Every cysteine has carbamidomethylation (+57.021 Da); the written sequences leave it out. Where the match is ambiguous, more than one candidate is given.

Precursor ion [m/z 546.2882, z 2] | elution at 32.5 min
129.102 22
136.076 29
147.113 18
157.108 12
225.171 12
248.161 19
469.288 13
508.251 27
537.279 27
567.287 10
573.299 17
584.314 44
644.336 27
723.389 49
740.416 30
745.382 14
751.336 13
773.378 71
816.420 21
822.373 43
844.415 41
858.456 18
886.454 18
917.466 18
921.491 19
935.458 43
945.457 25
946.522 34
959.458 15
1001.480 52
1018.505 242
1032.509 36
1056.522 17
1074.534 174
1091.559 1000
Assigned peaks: y1 +K = 147.11; y2 +T = 248.16; b5 = 573.30; b6 +A = 644.34; b7 +E = 773.38; b8 +A = 844.42; b9 +T = 945.46; y1-H2O = 129.10; a7 = 745.38; a8 = 816.42; a9 = 917.47; parent-H2O^2 = 537.28
Proposed sequence: RDTSIAEATK
Match probability: 0.90
Mods: none; Theoretical neutral mass: 1090.5619 Da; Precursor mass error: -0.0 ppm; Bond coverage: 5 of 9; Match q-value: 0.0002; Specificity: one end was not made by the enzyme

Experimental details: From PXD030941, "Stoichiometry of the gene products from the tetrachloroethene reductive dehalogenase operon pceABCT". Digestion of the proteins employed trypsin. What were the spectra measured on? Orbitrap Exploris 480.